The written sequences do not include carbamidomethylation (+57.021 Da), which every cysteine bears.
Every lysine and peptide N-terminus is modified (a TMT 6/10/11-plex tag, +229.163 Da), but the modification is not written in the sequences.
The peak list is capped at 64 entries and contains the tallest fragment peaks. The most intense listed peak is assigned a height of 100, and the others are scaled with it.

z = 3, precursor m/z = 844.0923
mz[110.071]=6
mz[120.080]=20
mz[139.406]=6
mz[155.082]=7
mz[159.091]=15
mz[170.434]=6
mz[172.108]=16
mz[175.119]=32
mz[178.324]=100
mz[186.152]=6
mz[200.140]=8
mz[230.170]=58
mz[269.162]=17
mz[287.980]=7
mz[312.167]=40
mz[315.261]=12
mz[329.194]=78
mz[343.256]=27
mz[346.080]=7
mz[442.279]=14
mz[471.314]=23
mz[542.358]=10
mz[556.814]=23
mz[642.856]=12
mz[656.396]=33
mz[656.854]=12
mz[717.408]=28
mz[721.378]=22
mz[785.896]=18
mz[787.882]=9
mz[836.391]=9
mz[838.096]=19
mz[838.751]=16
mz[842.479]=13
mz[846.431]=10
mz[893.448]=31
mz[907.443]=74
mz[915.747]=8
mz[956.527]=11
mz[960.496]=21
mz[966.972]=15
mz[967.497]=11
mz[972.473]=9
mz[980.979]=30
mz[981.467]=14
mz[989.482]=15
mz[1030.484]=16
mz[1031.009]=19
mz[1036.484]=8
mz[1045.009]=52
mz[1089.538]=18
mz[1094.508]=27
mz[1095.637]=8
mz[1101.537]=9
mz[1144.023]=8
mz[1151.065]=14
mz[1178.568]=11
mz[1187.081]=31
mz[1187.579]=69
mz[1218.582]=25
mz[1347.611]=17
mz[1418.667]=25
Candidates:
  LQANWNRAEEENEFQIPGR: 99%
PTMs: only the fixed ones | Chemical formula: C107[13C]4H169N32[15N]O35 | Theoretical neutral mass: 2529.2563 Da | Precursor error: -0.5 ppm | Bond coverage: 16 of 18 | Source protein: Spartin (SPART, Q8N0X7) | Organism: Homo sapiens | Measured neutral mass: 2529.255 Da | Residues the ladder does not order: N12-E13, P17-G18
Marked peaks:
120.080 immonium F
155.082 int(PG)
159.091 immonium W
175.119 y1
230.170 whole tag
312.167 y3-NH3
315.261 a1
329.194 y3
343.256 b1
442.279 y4
471.314 b2
542.358 b3
556.814 b7(2+)
656.396 b4
656.854 b9(2+)
717.408 y6
721.378 b10(2+)
785.896 b11(2+)
787.882 y13(2+)
836.391 y14-NH3(2+)
838.096 p-H2O(3+)
842.479 b5
907.443 b13(2+)
956.527 b6
960.496 y8
972.473 b14-NH3(2+)
980.979 b14(2+)
1030.484 y17(2+)
1036.484 b15-NH3(2+)
1045.009 b15(2+)
1089.538 y9
1094.508 y18(2+)
1101.537 b16(2+)
1178.568 b18(2+)
1218.582 y10
1347.611 y11
1418.667 y12

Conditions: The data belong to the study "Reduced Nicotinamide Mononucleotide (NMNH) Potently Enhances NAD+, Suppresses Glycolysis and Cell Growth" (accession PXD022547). The sample was taken from Homo sapiens. The peptides result from digestion with trypsin. Acquisition details: instrument Orbitrap Fusion Lumos, fragmentation HCD.